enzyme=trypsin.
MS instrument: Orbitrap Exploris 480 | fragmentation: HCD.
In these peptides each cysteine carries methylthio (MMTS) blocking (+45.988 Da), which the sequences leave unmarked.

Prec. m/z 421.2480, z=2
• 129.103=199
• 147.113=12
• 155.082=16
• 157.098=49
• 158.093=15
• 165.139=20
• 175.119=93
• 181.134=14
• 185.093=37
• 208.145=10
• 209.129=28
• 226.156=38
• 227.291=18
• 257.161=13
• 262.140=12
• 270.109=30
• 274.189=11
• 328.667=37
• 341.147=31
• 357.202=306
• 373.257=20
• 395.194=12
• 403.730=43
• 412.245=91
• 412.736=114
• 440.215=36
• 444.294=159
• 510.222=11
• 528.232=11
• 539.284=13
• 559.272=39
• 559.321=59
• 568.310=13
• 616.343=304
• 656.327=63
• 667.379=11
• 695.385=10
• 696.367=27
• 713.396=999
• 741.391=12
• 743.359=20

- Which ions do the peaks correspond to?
  175.119 y1 +R; 444.294 y4 +VGL; 559.321 y5 +D; 616.343 y6 +G; 713.396 y7 +P; 357.202 y7 2+; 226.156 b2 +KP; 667.379 b7; 158.093 y1-NH3; 695.385 y7-H2O; 696.367 y7-NH3; 208.145 b2-H2O; 209.129 b2-NH3; 412.245 precursor-H2O 2+; 412.736 precursor-NH3 2+; 129.103 internal VG-CO; 155.082 internal PG; 157.098 internal VG; 270.109 internal PGD; 539.284 internal PGDVGL

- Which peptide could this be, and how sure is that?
  KPGDVGLR (prob. 0.99)

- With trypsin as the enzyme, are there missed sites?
  No, none.

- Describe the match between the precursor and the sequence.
  The calculated value is m/z 421.2482, and the resulting error is -0.4 ppm.

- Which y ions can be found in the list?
  y1, y4, y5, y6 and y7.